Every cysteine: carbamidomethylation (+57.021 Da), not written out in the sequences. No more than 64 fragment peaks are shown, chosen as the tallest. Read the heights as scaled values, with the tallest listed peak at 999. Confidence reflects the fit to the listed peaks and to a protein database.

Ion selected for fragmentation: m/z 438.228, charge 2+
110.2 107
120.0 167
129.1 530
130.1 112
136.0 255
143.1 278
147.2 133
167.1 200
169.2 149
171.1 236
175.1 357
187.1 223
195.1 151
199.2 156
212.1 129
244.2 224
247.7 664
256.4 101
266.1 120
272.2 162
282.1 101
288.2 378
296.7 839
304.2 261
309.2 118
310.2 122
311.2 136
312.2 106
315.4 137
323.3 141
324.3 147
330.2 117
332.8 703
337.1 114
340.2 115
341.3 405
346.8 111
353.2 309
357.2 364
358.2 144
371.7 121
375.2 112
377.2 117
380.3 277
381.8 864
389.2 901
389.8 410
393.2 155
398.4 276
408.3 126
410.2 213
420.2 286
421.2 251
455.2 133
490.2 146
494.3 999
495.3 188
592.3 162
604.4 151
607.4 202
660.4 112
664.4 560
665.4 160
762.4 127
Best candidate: unassigned
Precursor neutral mass: 874.441 Da

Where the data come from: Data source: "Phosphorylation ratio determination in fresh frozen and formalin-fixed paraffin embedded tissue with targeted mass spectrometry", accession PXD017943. This one is from Homo sapiens. Sample details: material: fresh frozen brain tissue; clinical group: normal brain. Instrument used: Orbitrap Fusion Lumos. Expect fragment mass errors of up to 0.5 m/z.